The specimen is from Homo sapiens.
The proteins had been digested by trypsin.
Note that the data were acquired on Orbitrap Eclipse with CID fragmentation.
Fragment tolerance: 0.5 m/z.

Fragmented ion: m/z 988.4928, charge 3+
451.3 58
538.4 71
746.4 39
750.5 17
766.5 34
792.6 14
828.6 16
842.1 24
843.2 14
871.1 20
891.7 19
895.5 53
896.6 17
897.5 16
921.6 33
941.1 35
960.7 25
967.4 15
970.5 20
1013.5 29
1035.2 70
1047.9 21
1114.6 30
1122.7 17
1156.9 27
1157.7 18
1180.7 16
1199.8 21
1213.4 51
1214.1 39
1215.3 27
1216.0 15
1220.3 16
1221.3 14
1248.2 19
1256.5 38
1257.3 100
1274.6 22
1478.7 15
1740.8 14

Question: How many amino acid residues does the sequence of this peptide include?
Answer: 20 amino acid residues.

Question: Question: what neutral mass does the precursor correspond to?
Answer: The m/z less the proton mass (1.00728), all multiplied by 3, is 2962.457 Da.

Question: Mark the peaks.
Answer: 451.3 y1 +K(+304.21) | 538.4 y2 +S | 766.5 y4 +DI | 895.5 y5 +E | 1122.7 y8 +GAV | 746.4 b3 +(+304.21)-YYD | 1013.5 b5 +PK(+42.01) | 1114.6 b6 +T | 1274.6 b7 +C(+57.02) | 1478.7 b9 +GF | 1740.8 b11 +DF | 871.1 b11++ | 921.6 b12++ +T | 1035.2 b15++ +GAV | 1156.9 b17++ +ED | 1213.4 b18++ +I | 1257.3 b19++ +S | 941.1 b13-H2O++ | 1248.2 b19-H2O++ | 896.6 y5 isotope

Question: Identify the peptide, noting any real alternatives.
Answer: {"(+304.21)-YYDPK(+42.01)TC(+57.02)GFDFTGAVEDISK(+304.21)": "90%"}

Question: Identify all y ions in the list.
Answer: y1, y2, y4, y5 and y8.

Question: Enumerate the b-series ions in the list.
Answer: b3, b5, b6, b7, b9, b11, b12, b15, b17, b18 and b19.